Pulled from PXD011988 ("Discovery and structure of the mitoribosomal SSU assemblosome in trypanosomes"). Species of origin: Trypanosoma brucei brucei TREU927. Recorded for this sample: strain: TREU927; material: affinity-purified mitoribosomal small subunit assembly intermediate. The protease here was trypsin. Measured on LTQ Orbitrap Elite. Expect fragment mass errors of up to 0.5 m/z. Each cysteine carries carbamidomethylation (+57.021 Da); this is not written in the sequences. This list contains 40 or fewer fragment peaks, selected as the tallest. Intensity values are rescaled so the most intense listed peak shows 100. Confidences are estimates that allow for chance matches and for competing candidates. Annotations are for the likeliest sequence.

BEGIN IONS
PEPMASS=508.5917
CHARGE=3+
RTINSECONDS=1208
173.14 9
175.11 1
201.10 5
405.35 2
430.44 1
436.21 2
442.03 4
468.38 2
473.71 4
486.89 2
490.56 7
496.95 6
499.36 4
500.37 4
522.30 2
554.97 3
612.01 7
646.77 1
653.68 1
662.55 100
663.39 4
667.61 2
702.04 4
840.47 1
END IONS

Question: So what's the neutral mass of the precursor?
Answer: A neutral mass of 1522.753 Da follows from (m/z − 1.00728) × 3.

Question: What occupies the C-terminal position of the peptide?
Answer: R (arginine).

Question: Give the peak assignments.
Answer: [(662.55, "y11++"), (173.14, "a2"), (490.56, "y8++"), (612.01, "y10++"), (201.10, "b2"), (442.03, "y11+++"), (554.97, "y9++")]

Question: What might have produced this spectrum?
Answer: {"SITNEGIMRPYSR": 0.99}